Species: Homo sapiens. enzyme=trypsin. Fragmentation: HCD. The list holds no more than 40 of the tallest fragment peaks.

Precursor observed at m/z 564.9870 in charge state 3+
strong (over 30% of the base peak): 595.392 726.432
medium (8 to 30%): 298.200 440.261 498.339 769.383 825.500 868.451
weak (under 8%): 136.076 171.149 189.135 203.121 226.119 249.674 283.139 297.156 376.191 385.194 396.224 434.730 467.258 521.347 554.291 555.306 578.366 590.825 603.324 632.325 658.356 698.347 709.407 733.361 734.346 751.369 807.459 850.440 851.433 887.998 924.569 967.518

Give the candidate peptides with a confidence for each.
LGPQASSQVVMPPLVR(+14.02)
Estimated confidence: near certain

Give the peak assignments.
m/z 189.14: y1
m/z 498.34: y4
m/z 249.67: y4 2+
m/z 595.39: y5
m/z 298.20: y5 2+
m/z 726.43: y6
m/z 825.50: y7
m/z 924.57: y8
m/z 396.22: b4
m/z 467.26: b5
m/z 554.29: b6
m/z 769.38: b8
m/z 868.45: b9
m/z 967.52: b10
m/z 578.37: y5-NH3
m/z 709.41: y6-NH3
m/z 751.37: b8-H2O
m/z 850.44: b9-H2O
m/z 851.43: b9-NH3
m/z 226.12: internal PQ
m/z 283.14: internal GPQ
m/z 297.16: internal PQA